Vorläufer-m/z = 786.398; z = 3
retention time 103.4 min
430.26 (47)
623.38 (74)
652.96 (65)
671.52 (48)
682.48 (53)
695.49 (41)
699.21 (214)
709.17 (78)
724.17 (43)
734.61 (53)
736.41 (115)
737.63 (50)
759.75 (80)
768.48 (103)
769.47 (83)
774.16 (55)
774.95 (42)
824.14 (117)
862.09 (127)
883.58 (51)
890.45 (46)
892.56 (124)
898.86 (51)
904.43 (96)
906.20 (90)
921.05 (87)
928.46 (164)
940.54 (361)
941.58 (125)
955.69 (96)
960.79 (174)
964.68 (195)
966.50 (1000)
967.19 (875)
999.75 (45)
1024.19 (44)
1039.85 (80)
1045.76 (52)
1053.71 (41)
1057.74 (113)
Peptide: FDGKVDIDNADNIGFLIEHPK
Confidence: 0.99
Lower-ranked matches: none found
Mods: none
Matched intensity: 28%
Cleavages seen: 10 of 20
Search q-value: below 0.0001
Protein's organism: Staphylococcus aureus
Precursor neutral mass: 2356.172 Da
Residues the ladder does not order: F1-D2, G3-K4, D6-D8, N9-N12, I17-H19, P20-K21
Fragment matches: b4-H2O (430.26) | y5 (623.38) | b12++ (652.96) | y19+++ (699.21) | y13++ (734.61) | y6 (736.41) | y7 (883.58) | b8 (890.45) | y16++ (906.20) | y8 (940.54) | y8 isotope (941.58) | y17++ (955.69) | y9 (1053.71) | b19++ (1057.74)

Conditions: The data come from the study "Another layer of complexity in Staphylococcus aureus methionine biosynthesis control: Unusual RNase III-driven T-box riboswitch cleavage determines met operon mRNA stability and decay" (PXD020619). Biological source: Staphylococcus aureus subsp. aureus str. Newman. Recorded for this sample: strain: Newman; material: cells; medium: chemically defined medium without methionine; treatment: methionine addition after methionine deprivation; dose: 10 mM methionine; time: 240 min after methionine addition; method: Orbitrap Elite, label-free. Protein cleavage by trypsin. Precursors were fragmented using CID. Expect fragment mass errors of up to 0.5 m/z.